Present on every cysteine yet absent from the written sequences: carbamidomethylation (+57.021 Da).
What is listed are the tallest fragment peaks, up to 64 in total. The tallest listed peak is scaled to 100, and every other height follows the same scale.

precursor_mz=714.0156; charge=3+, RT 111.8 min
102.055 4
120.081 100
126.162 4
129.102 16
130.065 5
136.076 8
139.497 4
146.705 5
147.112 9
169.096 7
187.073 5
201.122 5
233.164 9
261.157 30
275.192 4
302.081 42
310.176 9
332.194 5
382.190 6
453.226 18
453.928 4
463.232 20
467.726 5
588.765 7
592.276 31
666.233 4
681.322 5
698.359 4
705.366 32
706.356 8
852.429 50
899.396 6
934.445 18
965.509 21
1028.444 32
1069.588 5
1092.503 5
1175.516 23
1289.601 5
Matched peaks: 102.055 -> immonium E; 120.081 -> immonium F; 129.102 -> y1-H2O; 147.112 -> y1; 169.096 -> AP internal; 261.157 -> y2; 332.194 -> y3; 382.190 -> b3; 453.226 -> b4; 463.232 -> y4; 592.276 -> y5; 705.366 -> y6; 852.429 -> y7; 899.396 -> b8; 965.509 -> y8; 1028.444 -> b9; 1175.516 -> b10
Peptide candidates:
#1 IHMAPFSDEFLFIEMANK | confident, 99%
Molecular formula: C99H146N22O27S2; Calculated mass: 2139.0169 Da; Precursor error: +3.8 ppm; Matched intensity: 71%; Bonds covered: 12 of 17; Neutral mass: 2139.025 Da; Order taken from the database: I1-M3, P5-D8

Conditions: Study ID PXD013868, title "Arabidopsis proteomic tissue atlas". The biological material was derived from Arabidopsis thaliana. Sample details: strain: Columbia-0; genotype: wild type. The proteins were cleaved with trypsin. Spectra were recorded on Q Exactive HF using HCD fragmentation.